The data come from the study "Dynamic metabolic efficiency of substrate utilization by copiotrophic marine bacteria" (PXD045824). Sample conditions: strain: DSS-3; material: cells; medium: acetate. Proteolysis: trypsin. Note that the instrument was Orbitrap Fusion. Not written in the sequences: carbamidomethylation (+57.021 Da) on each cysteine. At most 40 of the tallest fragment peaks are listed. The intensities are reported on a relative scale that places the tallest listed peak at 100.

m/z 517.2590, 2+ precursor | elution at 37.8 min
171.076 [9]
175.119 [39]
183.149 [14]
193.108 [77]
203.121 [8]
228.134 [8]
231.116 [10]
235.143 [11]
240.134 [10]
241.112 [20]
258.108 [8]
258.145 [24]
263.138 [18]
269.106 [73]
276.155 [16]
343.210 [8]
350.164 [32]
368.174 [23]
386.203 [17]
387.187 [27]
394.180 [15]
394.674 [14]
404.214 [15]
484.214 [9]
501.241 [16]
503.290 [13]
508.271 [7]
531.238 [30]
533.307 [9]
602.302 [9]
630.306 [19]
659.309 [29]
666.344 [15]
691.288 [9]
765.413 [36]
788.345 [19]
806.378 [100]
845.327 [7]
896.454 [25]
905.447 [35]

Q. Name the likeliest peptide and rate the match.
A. HMVYVQEK
Confidence: very high, 99%

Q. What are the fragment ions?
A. [(269.11, "b2"), (765.41, "y6"), (350.16, "b3-H2O"), (531.24, "b4"), (387.19, "y3-NH3"), (896.45, "y7"), (258.15, "y2-H2O"), (368.17, "b3"), (241.11, "a2"), (630.31, "b5"), (263.14, "internal VY"), (386.20, "y3-H2O"), (276.16, "y2"), (404.21, "y3"), (394.18, "internal MVY"), (666.34, "y5"), (235.14, "internal VY-CO"), (231.12, "internal MV"), (228.13, "internal VQ"), (258.11, "internal QE"), (203.12, "internal MV-CO")]
Likely also present: KVFGTPNDR (2+), giving y1 175.12, y4 501.24, b5 533.31, y6 659.31, y7 806.38, y8 905.45